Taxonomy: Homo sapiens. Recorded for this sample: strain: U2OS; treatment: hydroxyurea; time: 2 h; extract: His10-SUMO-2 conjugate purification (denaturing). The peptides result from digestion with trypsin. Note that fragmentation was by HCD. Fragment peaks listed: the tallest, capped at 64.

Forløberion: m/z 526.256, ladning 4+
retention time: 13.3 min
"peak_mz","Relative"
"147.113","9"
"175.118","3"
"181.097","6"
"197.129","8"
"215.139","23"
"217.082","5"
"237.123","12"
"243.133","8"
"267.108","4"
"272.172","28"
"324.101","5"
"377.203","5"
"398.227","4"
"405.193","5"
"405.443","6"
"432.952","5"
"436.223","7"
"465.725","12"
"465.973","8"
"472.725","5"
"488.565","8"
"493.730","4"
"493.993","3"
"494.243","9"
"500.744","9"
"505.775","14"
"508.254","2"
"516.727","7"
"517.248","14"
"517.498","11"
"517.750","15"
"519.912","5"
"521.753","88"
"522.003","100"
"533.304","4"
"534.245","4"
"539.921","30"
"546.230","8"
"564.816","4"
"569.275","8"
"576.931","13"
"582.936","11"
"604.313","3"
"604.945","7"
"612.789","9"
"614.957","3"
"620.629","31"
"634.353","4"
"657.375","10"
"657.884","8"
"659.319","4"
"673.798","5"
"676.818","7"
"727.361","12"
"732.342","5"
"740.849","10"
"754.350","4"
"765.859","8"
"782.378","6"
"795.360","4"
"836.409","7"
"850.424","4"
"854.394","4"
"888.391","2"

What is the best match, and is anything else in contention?
ELLEHQQSHEGERQEPR, 0.99

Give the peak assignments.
{"175.118": "y1", "272.172": "y2", "436.223": "y7++", "500.744": "y8++", "569.275": "y9++", "612.789": "y10++", "676.818": "y11++", "740.849": "y12++", "539.921": "y13+++", "582.936": "y14+++", "620.629": "y15+++", "465.725": "y15++++", "493.993": "y16++++", "243.133": "b2", "604.313": "b5-H2O", "215.139": "a2", "521.753": "prec-H2O++++", "522.003": "prec-NH3++++", "267.108": "internal EH", "508.254": "internal LEHQ", "465.973": "y15++++ 13C"}